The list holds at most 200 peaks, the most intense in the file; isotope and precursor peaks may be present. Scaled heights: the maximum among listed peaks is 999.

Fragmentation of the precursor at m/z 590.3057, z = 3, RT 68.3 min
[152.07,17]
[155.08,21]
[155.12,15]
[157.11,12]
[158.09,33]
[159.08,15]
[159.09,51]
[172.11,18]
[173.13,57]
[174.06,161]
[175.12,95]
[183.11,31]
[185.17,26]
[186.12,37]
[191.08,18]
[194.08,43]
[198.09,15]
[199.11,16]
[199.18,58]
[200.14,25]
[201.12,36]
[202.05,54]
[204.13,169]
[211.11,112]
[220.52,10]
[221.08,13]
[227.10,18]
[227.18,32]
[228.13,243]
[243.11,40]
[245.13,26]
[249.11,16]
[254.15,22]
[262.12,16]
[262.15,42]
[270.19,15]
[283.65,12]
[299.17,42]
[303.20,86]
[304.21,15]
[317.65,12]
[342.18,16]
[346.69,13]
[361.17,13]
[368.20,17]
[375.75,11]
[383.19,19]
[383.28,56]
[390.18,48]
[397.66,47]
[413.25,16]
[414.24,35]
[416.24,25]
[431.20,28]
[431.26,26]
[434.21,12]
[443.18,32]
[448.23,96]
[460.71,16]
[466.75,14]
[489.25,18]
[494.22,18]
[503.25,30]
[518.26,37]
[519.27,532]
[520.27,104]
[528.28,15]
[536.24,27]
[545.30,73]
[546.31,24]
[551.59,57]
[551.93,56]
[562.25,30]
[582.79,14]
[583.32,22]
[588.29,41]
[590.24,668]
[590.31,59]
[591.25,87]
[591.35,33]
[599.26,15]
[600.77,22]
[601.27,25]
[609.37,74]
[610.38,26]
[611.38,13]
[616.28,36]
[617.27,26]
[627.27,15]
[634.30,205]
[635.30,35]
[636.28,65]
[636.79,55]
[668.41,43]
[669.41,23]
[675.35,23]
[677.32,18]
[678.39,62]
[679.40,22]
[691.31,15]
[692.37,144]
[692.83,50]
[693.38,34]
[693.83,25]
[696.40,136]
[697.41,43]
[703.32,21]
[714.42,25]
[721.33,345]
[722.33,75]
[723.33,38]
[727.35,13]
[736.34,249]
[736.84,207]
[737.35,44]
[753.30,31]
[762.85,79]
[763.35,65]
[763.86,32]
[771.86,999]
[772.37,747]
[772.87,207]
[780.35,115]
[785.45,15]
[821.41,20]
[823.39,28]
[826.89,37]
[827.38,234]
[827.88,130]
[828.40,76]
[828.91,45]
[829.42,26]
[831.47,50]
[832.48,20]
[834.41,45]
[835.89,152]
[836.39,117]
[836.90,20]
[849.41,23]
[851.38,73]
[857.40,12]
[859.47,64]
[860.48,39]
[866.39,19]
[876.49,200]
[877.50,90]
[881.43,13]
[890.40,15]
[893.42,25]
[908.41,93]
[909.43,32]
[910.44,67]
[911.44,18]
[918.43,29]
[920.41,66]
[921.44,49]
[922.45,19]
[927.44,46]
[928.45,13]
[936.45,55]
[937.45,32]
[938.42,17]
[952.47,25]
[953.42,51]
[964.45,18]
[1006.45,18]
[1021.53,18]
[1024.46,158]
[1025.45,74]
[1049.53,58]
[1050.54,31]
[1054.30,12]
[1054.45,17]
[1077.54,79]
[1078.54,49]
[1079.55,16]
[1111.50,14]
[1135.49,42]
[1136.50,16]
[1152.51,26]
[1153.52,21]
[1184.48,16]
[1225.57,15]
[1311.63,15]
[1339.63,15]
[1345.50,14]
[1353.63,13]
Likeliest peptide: ILRPESYW[+31.9898]FNQVGK
Match confidence: good
Modified residues: dioxidation on W8; Elemental formula: C82H121N21O23; Calculated mass: 1767.8944 Da; Intensity explained: 17%; Backbone bonds with an ion: 10 of 13; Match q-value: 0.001; Neutral mass: 1767.895 Da; Residues whose order the peaks leave open: P4-E5, G13-K14
What each peak is: 204.13 = y2; 303.20 = y3; 431.26 = y4; 545.30 = y5; 692.37 = y6; 346.69 = y6²⁺; 910.44 = y7; 227.18 = b2; 383.28 = b3; 609.37 = b5; 696.40 = b6; 859.47 = b7; 1077.54 = b8; 186.12 = y2-H2O; 413.25 = y4-H2O; 414.24 = y4-NH3; 528.28 = y5-NH3; 675.35 = y6-NH3; 893.42 = y7-NH3; 636.28 = y10-H2O²⁺; 678.39 = b6-H2O; 199.18 = a2; 668.41 = a6; 831.47 = a7; 590.31 = parent³⁺; 342.18 = int. NQV; 390.18 = int. FNQ; 489.25 = int. FNQV; 159.09 = Imm-W; 304.21 = y3 isotope; 546.31 = y5 isotope; 610.38 = b5 isotope; 611.38 = b5 2nd isotope; 636.79 = y10-H2O²⁺ isotope; 669.41 = a6 isotope; 679.40 = b6-H2O isotope; 693.38 = y6 isotope; 697.41 = b6 isotope; 832.48 = a7 isotope; 860.48 = b7 isotope; 911.44 = y7 isotope; 1078.54 = b8 isotope; 1079.55 = b8 2nd isotope

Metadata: The sample was sourced from Chlamydomonas reinhardtii. Mildly lysed cells crosslinked with DMTMM, thylakoids purified and separated by BN-PAGE; LHL4 bands excised, re-crosslinked, in-gel digested; 180 min LC gradient, Orbitrap Exploris 480, stepped HCD, charge 3-8. Proteins were cut into peptides with trypsin. Instrument | Orbitrap Exploris 480.